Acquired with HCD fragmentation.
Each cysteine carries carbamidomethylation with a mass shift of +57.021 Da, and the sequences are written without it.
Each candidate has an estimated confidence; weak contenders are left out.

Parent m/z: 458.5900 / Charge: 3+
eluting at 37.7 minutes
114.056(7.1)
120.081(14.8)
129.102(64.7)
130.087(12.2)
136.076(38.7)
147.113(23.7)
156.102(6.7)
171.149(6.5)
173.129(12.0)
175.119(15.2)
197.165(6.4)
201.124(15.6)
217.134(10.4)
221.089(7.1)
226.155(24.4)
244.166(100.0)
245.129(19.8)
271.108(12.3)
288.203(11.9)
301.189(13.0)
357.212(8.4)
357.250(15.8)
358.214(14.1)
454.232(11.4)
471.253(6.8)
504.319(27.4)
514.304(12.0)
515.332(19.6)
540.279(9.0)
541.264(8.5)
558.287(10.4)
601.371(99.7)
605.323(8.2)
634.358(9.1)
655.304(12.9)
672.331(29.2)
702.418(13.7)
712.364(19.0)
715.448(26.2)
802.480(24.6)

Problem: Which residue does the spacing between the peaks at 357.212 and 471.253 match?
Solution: The distance between the peaks is 114.041, which fits the residue mass of asparagine (N), 114.043.

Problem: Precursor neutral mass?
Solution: 1372.748 Da, found by subtracting 1.00728 from the m/z and multiplying the difference by 3.

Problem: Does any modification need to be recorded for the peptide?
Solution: Nope.

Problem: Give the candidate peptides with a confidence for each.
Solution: KIDNSNTPFLPK (prob. 0.90)

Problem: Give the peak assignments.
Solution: 244.17 (y(2)) | 601.37 (y(5)) | 129.10 (y(1)-H2O) | 672.33 (b(6)) | 504.32 (y(4)) | 226.16 (y(2)-H2O) | 147.11 (y(1)) | 245.13 (PF internal) | 357.25 (y(3)) | 120.08 (Imm-F) | 358.21 (PFL internal) | 702.42 (y(6)) | 301.19 (y(5)^2) | 655.30 (b(6)-NH3) | 130.09 (y(1)-NH3) | 454.23 (b(4)-NH3) | 558.29 (b(5)) | 217.13 (PF-CO internal) | 540.28 (b(5)-H2O) | 541.26 (b(5)-NH3) | 357.21 (b(3)) | 605.32 (b(11)-H2O^2) | 471.25 (b(4))